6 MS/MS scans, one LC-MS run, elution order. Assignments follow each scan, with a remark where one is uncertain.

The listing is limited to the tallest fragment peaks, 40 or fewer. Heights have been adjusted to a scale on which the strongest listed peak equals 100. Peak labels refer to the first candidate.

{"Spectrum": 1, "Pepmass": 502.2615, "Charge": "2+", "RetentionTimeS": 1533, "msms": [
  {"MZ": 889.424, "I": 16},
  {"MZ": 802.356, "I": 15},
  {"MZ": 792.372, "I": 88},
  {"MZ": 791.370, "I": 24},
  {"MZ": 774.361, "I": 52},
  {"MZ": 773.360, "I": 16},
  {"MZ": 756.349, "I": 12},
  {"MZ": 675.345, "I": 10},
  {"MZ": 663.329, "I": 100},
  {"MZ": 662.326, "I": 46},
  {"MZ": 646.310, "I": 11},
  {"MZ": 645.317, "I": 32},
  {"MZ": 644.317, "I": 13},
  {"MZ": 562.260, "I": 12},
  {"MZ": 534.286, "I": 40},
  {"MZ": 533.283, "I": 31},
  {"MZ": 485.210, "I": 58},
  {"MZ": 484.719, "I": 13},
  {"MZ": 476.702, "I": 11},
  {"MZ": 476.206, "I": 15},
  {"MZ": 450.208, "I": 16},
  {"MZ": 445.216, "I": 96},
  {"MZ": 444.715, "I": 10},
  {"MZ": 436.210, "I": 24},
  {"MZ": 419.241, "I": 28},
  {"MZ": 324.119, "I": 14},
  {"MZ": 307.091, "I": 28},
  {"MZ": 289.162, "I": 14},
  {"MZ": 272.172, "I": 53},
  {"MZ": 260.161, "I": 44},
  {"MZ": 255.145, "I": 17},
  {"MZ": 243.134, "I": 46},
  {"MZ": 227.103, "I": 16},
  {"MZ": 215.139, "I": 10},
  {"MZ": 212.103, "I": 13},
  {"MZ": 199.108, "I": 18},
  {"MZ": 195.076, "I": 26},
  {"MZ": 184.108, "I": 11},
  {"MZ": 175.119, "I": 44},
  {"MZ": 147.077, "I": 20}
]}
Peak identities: 175.119 (y(1) +R); 289.162 (y(2) +N); 562.260 (y(5) +GTN[Deamidated]); 675.345 (y(6) +L)
Top hit: GGTILGTN[Deamidated]NR
Assignment confidence: long shot
Runners-up: GGTILGTNN[Deamidated]R [long shot]

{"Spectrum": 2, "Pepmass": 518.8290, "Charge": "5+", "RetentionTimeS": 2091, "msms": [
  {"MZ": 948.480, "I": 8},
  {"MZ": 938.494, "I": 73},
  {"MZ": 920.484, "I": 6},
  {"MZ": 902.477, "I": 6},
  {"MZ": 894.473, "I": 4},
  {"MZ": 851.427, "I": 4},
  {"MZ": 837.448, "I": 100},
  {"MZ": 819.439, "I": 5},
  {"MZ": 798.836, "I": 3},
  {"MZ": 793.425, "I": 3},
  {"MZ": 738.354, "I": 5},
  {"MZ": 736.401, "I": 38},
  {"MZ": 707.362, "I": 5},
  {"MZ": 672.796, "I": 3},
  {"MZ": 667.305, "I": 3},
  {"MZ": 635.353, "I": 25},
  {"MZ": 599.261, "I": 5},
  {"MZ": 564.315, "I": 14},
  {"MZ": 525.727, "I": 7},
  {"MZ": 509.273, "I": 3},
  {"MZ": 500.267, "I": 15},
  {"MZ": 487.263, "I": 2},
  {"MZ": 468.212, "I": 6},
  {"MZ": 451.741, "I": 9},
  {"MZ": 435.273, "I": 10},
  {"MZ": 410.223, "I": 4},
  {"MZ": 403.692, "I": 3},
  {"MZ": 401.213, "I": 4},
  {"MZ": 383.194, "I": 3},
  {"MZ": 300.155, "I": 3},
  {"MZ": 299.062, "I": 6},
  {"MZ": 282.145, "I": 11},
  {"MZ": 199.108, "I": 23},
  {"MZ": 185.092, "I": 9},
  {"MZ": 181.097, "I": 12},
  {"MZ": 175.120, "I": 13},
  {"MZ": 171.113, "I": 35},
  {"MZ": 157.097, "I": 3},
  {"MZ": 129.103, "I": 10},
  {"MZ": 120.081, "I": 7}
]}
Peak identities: 175.120 (y(1) +R); 181.097 (y(3)++ +EG); 403.692 (y(7)++); 468.212 (y(8)++ +E); 525.727 (y(9)++ +D); 599.261 (y(10)++ +F); 672.796 (y(11)++ +F); 798.836 (y(13)++ +HD); 120.081 (Imm-F)
Top hit: AKEN[Deamidated]NIDHAHDFFDESSRDEGR
Assignment confidence: toss-up
Runners-up: AKENN[Deamidated]IDHAHDFFDESSRDEGR [toss-up]

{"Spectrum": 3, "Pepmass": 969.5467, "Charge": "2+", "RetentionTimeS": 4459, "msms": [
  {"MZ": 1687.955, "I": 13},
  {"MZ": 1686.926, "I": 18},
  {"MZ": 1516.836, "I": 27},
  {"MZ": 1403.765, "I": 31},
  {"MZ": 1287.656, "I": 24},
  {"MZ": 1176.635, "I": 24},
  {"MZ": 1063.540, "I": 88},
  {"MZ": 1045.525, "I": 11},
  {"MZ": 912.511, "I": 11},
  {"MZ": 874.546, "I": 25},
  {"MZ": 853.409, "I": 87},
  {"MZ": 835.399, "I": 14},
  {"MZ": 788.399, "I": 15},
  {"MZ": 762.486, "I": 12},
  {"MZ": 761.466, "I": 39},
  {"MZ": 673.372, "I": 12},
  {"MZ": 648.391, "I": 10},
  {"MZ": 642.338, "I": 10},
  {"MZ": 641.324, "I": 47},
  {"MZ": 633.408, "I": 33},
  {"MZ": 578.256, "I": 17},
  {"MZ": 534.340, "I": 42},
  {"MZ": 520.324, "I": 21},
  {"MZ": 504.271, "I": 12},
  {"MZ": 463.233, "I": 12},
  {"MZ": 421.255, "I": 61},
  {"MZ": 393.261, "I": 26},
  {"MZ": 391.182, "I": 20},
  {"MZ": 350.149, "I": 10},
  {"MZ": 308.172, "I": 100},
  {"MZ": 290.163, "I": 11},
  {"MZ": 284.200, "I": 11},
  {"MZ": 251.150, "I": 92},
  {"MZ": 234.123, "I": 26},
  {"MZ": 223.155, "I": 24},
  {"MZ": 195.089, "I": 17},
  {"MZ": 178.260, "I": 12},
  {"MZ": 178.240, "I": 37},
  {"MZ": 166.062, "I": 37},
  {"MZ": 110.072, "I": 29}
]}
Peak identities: 391.182 (y(3) +DEK); 504.271 (y(4) +I); 641.324 (y(5) +H); 853.409 (y(7) +PD); 1063.540 (y(9) +PL); 1176.635 (y(10) +L); 1403.765 (y(12) +VQ); 1516.836 (y(13) +L); 912.511 (y(16)++ +HGI); 251.150 (b(2) +IH); 308.172 (b(3) +G); 421.255 (b(4) +I); 534.340 (b(5) +L); 633.408 (b(6) +V); 761.466 (b(7) +Q); 874.546 (b(8) +L); 835.399 (y(7)-H2O); 1045.525 (y(9)-H2O); 1287.656 (y(11)-NH3); 290.163 (b(3)-H2O); 223.155 (a(2)); 393.261 (a(4)); 195.089 (HG internal); 463.233 (LPDH internal); 578.256 (PDHID internal); 110.072 (Imm-H)
Top hit: IHGILVQLPLPDHIDEK selected as M+1
Assignment confidence: near certain

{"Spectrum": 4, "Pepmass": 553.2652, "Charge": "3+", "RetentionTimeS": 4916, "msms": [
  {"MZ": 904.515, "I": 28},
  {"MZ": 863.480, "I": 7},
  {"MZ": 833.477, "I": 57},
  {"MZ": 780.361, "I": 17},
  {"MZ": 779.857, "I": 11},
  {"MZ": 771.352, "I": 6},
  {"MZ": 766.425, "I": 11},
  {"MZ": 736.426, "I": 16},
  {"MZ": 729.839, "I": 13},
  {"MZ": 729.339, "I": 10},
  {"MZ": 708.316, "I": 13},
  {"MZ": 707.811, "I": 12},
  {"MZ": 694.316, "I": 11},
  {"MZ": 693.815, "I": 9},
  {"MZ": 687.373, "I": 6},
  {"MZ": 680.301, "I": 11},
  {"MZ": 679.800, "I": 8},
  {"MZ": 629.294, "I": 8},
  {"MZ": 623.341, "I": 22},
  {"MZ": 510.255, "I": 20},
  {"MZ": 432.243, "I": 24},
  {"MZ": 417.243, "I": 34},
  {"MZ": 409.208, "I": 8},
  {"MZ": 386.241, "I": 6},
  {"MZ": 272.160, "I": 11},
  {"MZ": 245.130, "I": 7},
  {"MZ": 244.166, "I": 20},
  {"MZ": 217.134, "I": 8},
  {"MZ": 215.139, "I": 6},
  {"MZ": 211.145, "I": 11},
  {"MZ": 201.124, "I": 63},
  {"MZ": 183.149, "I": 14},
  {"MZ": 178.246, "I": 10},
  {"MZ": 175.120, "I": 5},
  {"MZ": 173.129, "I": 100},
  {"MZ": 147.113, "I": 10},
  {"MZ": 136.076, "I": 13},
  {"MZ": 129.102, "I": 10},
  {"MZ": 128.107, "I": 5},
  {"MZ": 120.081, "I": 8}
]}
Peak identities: 147.113 (y(1) +K); 244.166 (y(2) +P); 679.800 (y(12)++); 729.339 (y(13)++ +V); 779.857 (y(14)++ +T); 201.124 (b(2) +VT); 129.102 (y(1)-H2O); 771.352 (y(14)-NH3++); 173.129 (a(2)); 120.081 (Imm-F); 136.076 (Imm-Y); 680.301 (y(12)++ M+1); 729.839 (y(13)++ M+1); 780.361 (y(14)++ M+1)
Top hit: VTVYGLPEGSPFEPK plus a calcium ion in place of two protons (+37.947 Da), site not determined
Assignment confidence: toss-up

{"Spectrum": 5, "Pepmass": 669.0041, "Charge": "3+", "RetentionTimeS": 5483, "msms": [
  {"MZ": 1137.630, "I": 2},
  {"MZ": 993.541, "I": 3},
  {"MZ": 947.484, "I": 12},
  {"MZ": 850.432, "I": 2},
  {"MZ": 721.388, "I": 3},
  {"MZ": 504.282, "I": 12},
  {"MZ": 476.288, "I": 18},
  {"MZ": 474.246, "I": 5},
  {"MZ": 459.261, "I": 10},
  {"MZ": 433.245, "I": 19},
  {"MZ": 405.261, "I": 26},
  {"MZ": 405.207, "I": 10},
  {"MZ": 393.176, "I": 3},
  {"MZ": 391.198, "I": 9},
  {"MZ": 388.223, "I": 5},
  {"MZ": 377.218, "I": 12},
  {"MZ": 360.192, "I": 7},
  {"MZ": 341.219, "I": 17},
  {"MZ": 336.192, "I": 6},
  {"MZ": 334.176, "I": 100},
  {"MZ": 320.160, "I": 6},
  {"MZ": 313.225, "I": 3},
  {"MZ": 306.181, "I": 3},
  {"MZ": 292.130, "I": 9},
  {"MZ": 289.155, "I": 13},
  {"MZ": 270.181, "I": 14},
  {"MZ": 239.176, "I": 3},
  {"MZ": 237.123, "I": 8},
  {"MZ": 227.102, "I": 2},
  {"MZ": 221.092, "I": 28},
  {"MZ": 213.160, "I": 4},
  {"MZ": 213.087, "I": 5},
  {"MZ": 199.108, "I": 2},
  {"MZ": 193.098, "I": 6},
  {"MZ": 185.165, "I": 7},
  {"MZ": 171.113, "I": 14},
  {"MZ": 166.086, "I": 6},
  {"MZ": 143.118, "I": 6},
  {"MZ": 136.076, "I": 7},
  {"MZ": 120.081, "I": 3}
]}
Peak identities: 721.388 (y(6)); 850.432 (y(7) +E); 947.484 (y(8) +P); 474.246 (y(8)++); 221.092 (b(2) +GY); 320.160 (b(3) +V); 193.098 (a(2)); 120.081 (Imm-F); 136.076 (Imm-Y)
Top hit: GYVVDPDPTIPEVQEAFK selected as M+1
Assignment confidence: very likely

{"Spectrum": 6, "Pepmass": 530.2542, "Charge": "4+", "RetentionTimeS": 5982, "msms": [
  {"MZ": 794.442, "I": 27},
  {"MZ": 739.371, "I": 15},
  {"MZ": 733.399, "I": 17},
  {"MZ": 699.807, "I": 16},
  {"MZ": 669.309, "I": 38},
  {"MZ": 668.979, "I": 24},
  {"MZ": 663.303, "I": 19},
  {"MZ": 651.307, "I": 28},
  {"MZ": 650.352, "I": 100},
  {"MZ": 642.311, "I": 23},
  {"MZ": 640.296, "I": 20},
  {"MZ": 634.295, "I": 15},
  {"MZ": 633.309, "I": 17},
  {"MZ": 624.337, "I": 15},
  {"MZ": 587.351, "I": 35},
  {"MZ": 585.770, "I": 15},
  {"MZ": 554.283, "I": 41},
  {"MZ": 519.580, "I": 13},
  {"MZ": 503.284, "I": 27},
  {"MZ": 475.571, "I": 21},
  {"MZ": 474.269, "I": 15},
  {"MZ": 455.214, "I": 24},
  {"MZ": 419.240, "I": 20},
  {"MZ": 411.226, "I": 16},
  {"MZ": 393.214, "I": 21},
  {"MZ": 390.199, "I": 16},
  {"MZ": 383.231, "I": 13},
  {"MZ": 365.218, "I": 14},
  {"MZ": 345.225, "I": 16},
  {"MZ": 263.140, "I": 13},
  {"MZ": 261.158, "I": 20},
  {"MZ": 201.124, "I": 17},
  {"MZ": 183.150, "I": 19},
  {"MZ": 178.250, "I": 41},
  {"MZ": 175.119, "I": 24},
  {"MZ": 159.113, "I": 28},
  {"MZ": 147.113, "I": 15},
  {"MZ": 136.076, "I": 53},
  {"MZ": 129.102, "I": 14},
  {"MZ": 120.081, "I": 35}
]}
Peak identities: 175.119 (y(1) +R); 345.225 (y(3) +GI); 474.269 (y(4) +E); 519.580 (y(14)+++); 668.979 (y(18)+++); 201.124 (b(2) +LS); 699.807 (b(13)++); 120.081 (Imm-F); 136.076 (Imm-Y); 669.309 (y(18)+++ M+1)
Top hit: LSVFDHGVLYGDGVFEGIR plus a calcium ion in place of two protons (+37.947 Da), site not determined
Assignment confidence: toss-up

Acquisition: The sample under study is from Moorella thermoacetica ATCC 39073. Sample details: strain: ATCC 39073. Enzyme: trypsin. Spectra were acquired by HCD fragmentation; the instrument was Orbitrap Fusion Lumos.